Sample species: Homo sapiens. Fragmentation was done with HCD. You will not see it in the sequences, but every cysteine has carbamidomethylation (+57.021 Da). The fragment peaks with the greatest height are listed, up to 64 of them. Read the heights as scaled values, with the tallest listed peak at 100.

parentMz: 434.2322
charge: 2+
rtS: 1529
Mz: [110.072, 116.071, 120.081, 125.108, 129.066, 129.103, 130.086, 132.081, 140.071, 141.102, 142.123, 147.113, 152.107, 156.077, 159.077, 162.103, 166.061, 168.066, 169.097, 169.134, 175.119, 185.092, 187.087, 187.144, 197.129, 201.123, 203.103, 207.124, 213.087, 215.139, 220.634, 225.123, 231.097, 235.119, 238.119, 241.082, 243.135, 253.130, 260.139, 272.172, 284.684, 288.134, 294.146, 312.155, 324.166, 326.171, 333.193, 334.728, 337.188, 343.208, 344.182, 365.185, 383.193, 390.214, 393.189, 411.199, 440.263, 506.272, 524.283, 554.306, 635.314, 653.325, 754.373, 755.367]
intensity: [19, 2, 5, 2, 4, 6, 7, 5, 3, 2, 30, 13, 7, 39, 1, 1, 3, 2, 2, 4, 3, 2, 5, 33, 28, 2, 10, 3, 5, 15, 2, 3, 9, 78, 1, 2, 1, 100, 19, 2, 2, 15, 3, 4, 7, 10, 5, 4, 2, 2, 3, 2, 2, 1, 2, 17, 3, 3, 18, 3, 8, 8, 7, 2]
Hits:
1. ITQ[Deamidated]LSAPH - firm
Formula: C38H62N10O13 | Error: +0.1 ppm | Intensity explained: 70% | Protein match: 2-aminomuconic semialdehyde dehydrogenase (ALDH8A1, Q9H2A2) | Protein's organism: Homo sapiens
Annotation: Imm-H = 110.07; int AP-CO = 141.10; y1 = 156.08; int SA = 159.08; int AP = 169.10; a2 = 187.14; b2-H2O = 197.13; int LS = 201.12; int TQ[Deamidated]-CO = 203.10; int TQ[Deamidated]-H2O = 213.09; b2 = 215.14; int TQ[Deamidated] = 231.10; y2-H2O = 235.12; int Q[Deamidated]L = 243.14; y2 = 253.13; y3 = 324.17; b3-H2O = 326.17; b3 = 344.18; y4-H2O = 393.19; y4 = 411.20; y5-H2O = 506.27; y5 = 524.28; y6-H2O = 635.31; y6 = 653.33; y7 = 754.37